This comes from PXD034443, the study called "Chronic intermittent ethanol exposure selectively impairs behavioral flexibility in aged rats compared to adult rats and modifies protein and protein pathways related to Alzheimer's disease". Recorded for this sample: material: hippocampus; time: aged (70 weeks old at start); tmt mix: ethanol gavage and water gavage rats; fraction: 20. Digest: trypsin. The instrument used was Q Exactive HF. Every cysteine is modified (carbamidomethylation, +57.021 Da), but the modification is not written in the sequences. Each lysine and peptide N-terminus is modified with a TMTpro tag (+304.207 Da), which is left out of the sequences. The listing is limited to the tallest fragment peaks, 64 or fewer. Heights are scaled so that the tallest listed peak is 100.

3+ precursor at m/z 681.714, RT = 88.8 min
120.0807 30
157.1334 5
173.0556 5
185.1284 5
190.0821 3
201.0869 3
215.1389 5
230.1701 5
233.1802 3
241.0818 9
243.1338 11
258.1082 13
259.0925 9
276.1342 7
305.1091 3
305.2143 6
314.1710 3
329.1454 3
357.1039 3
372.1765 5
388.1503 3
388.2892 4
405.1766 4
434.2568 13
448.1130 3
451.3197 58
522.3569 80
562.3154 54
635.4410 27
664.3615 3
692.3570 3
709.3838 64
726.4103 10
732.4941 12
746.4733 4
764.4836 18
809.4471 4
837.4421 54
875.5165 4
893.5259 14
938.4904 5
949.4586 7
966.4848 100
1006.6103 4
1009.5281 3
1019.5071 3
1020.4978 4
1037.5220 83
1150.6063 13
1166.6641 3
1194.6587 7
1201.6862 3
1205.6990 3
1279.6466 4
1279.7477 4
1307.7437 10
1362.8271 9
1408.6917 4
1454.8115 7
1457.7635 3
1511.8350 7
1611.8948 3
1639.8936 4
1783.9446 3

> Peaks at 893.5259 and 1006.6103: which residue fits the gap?
Subtraction gives 113.0844, which matches the residue mass of leucine or isoleucine (L/I) (113.0841).

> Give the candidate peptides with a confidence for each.
EQFQEALEELAK [99%]

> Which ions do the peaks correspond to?
m/z 966.4848: b5
m/z 1037.5220: b6
m/z 522.3569: y2
m/z 709.3838: b3
m/z 451.3197: y1
m/z 562.3154: b2
m/z 837.4421: b4
m/z 120.0807: imm(F)
m/z 635.4410: y3
m/z 764.4836: y4
m/z 893.5259: y5
m/z 1150.6063: b7
m/z 258.1082: internal QE
m/z 434.2568: b1
m/z 243.1338: internal LE
m/z 259.0925: internal EE
m/z 241.0818: internal EE-H2O
m/z 949.4586: b5-NH3
m/z 276.1342: internal QF
m/z 305.2143: whole tag
m/z 215.1389: internal LE-CO
m/z 938.4904: a5
m/z 372.1765: internal LEE
m/z 157.1334: internal AL-CO
m/z 185.1284: internal AL
m/z 1020.4978: b6-NH3
m/z 746.4733: y4-H2O
m/z 809.4471: a4
m/z 875.5165: y5-H2O
m/z 1408.6917: b9
m/z 1279.6466: b8
m/z 405.1766: internal FQE
m/z 1006.6103: y6
m/z 314.1710: internal EAL
m/z 1009.5281: a6
m/z 1019.5071: b6-H2O
m/z 692.3570: b3-NH3
m/z 329.1454: internal QEA
m/z 201.0869: internal EA

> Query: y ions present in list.
y1, y2, y3, y4, y5 and y6.